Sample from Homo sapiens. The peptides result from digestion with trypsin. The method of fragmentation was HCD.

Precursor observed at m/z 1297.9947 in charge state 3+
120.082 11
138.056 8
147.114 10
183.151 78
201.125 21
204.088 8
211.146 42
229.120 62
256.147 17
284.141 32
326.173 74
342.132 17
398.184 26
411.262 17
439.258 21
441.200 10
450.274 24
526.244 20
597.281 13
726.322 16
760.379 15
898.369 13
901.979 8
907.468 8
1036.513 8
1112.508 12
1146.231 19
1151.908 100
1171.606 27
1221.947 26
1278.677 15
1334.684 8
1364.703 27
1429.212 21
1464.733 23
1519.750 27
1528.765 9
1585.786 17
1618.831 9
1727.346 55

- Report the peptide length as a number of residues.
  36 residues long.

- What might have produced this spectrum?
  VEPIPWNQAEGDLTPDEVVALVGQGLQEGERDFGVK
Confidence: 0.99
Also possible: none

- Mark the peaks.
  147.114 -> y1, 450.274 -> y4, 907.468 -> y8, 1036.513 -> y9, 1334.684 -> y12, 1519.750 -> y14, 760.379 -> y14^2, 1618.831 -> y15, 901.979 -> y17^2, 1171.606 -> y22^2, 1278.677 -> y24^2, 1364.703 -> y26^2, 1429.212 -> y27^2, 1464.733 -> y28^2, 1528.765 -> y29^2, 1585.786 -> y30^2, 1727.346 -> y32^2, 1221.947 -> y34^3, 229.120 -> b2, 326.173 -> b3, 439.258 -> b4, 201.125 -> a2, 411.262 -> a4, 183.151 -> internal PI-28, 211.146 -> internal PI, 256.147 -> internal PW-28, 284.141 -> internal PW, 342.132 -> internal PDE, 398.184 -> internal PWN, 441.200 -> internal PDEV, 526.244 -> internal PWNQ, 597.281 -> internal PWNQA, 726.322 -> internal PWNQAE, 120.082 -> imm. F